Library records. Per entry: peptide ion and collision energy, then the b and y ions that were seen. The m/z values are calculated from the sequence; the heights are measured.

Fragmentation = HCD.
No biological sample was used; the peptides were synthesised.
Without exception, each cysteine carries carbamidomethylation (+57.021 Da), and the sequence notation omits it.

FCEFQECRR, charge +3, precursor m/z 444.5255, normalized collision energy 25
175.119 [11] y1
246.129 [32] y3 2+
308.106 [68] b2
310.650 [5] y4 2+
331.220 [1] y2
374.680 [19] y5 2+
437.149 [14] b3
448.214 [153] y6 2+
491.251 [7] y3
512.735 [793] y7 2+
592.750 [999] y8 2+
620.293 [2] y4
841.319 [2] b6

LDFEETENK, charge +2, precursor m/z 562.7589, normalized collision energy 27
147.113 [33] y1
229.118 [555] b2
261.156 [142] y2
376.187 [90] b3
390.198 [58] y3
448.703 [284] y7 2+
491.246 [211] y4
505.229 [44] b4
620.289 [466] y5
634.272 [26] b5
735.320 [13] b6
749.331 [477] y6
864.362 [8] b7
896.400 [999] y7
1011.427 [600] y8

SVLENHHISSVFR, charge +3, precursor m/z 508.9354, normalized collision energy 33
175.119 [109] y1
187.108 [386] b2
300.192 [27] b3
322.187 [39] y2
354.706 [2] y6 2+
409.201 [14] b7 2+
421.256 [24] y3
423.235 [134] y7 2+
429.234 [3] b4
465.743 [4] b8 2+
491.764 [222] y8 2+
508.288 [88] y4
548.786 [210] y9 2+
552.775 [3] b10 2+
595.320 [411] y5
613.307 [234] y10 2+
669.849 [999] y11 2+
675.844 [2] b12 2+
680.336 [10] b6
708.404 [279] y6
719.383 [26] y12 2+
817.395 [21] b7
845.463 [282] y7
982.522 [31] y8
1017.511 [6] b9
1096.565 [18] y9
1225.607 [3] y10

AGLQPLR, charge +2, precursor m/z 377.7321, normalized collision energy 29
129.066 [64] b2
175.119 [578] y1
242.150 [212] b3
257.161 [10] y4 2+
288.203 [68] y2
385.256 [999] y3
513.314 [355] y4
626.398 [105] y5
683.420 [129] y6

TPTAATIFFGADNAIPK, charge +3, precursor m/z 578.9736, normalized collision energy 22
147.113 [70] y1
199.108 [47] b2
244.166 [681] y2
357.250 [225] y3
364.701 [44] y7 2+
393.211 [92] y8 2+
466.745 [323] y9 2+
540.280 [117] y10 2+
542.330 [45] y5
543.277 [36] b6
596.822 [43] y11 2+
656.361 [273] b7
657.357 [310] y6
728.394 [152] y7
785.415 [999] y8
803.430 [355] b8
932.484 [257] y9
950.498 [82] b9
1378.664 [40] b14

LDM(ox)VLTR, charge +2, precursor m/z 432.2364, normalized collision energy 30
175.119 [393] y1
229.118 [456] b2
276.167 [307] y2
318.181 [131] y5 2+
375.694 [259] y6 2+
376.154 [355] b3
389.251 [655] y3
475.222 [106] b4
488.319 [759] y4
635.354 [803] y5
750.381 [999] y6

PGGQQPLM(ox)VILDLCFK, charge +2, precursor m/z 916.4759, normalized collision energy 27
147.113 [71] y1
212.103 [20] b3
294.181 [102] y2
340.162 [286] b4
454.212 [185] y3
468.220 [574] b5
565.273 [21] b6
567.296 [285] y4
678.357 [74] b7
682.323 [137] y5
682.869 [70] y11 2+
746.899 [29] y12 2+
795.407 [233] y6
825.392 [60] b8
839.439 [38] y14 2+
867.950 [33] y15 2+
908.491 [291] y7
924.461 [118] b9
1007.559 [112] y8
1037.545 [110] b10
1150.629 [89] b11
1154.595 [94] y9
1265.656 [191] b12
1267.679 [30] y10
1364.732 [999] y11
1378.740 [41] b13
1492.790 [88] y12
1538.771 [39] b14
1685.839 [26] b15

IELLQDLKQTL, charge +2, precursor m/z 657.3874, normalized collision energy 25
132.102 [79] y1
233.150 [366] y2
243.134 [999] b2
356.218 [804] b3
361.208 [104] y3
423.240 [42] y7 2+
469.302 [216] b4
477.287 [9] b8 2+
479.782 [26] y8 2+
489.303 [266] y4
536.324 [208] y9 2+
541.316 [188] b9 2+
591.840 [465] b10 2+
597.361 [114] b5
600.845 [30] y10 2+
602.387 [140] y5
712.388 [163] b6
717.414 [343] y6
825.472 [177] b7
845.473 [541] y7
953.567 [160] b8
958.557 [413] y8
1071.641 [456] y9
1081.625 [332] b9
1182.673 [111] b10
1200.683 [97] y10

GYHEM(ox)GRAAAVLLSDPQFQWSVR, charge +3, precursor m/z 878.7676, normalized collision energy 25
175.119 [60] y1
274.187 [37] y2
358.151 [67] b3
361.219 [101] y3
475.746 [12] y7 2+
487.194 [18] b4
495.217 [72] b9 2+
524.272 [521] y8 2+
530.735 [343] b10 2+
547.299 [107] y4
580.269 [859] b11 2+
581.786 [65] y9 2+
625.302 [24] y10 2+
634.229 [13] b5
636.811 [999] b12 2+
675.357 [103] y5
681.844 [37] y11 2+
693.353 [522] b13 2+
736.869 [222] b14 2+
738.386 [49] y12 2+
794.383 [696] b15 2+
822.426 [125] y6
823.438 [43] y14 2+
842.909 [35] b16 2+
906.939 [42] b17 2+
950.484 [56] y7
980.473 [29] b18 2+
989.426 [19] b9
1044.502 [33] b19 2+
1047.537 [775] y8
1060.463 [49] b10
1074.555 [18] y19 2+
1137.542 [29] b20 2+
1139.076 [44] y20 2+
1159.531 [120] b11
1162.564 [207] y9
1230.592 [19] b22 2+
1249.596 [370] y10
1272.615 [84] b12
1362.680 [163] y11
1385.699 [55] b13
1472.731 [20] b14
1475.764 [56] y12
1574.833 [15] y13
1587.758 [100] b15

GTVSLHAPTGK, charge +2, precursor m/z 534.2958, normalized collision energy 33
147.113 [202] y1
159.076 [265] b2
204.134 [336] y2
258.145 [75] b3
305.182 [128] y3
305.669 [183] y6 2+
345.177 [181] b4
362.211 [187] y7 2+
382.208 [31] b8 2+
402.235 [999] y4
405.727 [525] y8 2+
455.261 [605] y9 2+
458.261 [25] b5
473.272 [673] y5
505.785 [115] y10 2+
595.320 [198] b6
610.331 [757] y6
666.357 [278] b7
723.415 [264] y7
763.410 [41] b8
810.447 [830] y8
864.457 [89] b9
909.515 [230] y9
921.479 [59] b10